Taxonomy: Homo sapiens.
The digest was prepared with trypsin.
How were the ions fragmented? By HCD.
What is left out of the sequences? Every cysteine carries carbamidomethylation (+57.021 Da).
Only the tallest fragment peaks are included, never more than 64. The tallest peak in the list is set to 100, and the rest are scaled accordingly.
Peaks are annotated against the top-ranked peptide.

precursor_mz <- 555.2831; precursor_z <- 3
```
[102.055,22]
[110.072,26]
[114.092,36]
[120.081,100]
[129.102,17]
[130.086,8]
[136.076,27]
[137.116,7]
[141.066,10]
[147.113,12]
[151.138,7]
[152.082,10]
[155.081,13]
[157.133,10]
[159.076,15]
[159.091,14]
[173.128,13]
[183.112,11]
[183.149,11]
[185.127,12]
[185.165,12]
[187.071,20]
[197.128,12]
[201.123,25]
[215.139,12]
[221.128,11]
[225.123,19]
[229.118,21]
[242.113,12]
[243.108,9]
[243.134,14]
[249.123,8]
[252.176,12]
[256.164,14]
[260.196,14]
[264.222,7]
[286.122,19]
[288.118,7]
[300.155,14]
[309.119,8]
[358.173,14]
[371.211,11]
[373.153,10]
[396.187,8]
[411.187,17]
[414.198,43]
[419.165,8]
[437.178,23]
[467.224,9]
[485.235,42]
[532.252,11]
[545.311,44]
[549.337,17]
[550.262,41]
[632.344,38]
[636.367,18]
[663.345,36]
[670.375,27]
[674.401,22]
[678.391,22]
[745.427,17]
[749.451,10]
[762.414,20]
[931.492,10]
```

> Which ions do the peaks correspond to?
147.113 [y1] | 260.196 [y2] | 545.311 [y5] | 632.344 [y6] | 745.427 [y7] | 931.492 [y9] | 243.134 [b2] | 414.198 [b4] | 485.235 [b5] | 129.102 [y1-H2O] | 130.086 [y1-NH3] | 225.123 [b2-H2O] | 396.187 [b4-H2O] | 467.224 [b5-H2O] | 114.092 [a1] | 215.139 [a2] | 242.113 [int SPG] | 243.108 [int NGA] | 286.122 [int PGM] | 288.118 [int TGE] | 300.155 [int GEI] | 373.153 [int SPGM] | 102.055 [immonium E] | 120.081 [immonium F]

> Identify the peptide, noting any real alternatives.
[Acetyl]-VTNGAFTGEISPGMIK
P(correct): 0.99

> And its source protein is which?
Triosephosphate isomerase (TPI1, P60174), residues 70 to 85.

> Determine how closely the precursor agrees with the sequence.
Against the calculated m/z of 555.2835, the error is -0.7 ppm.

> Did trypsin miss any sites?
Zero missed sites.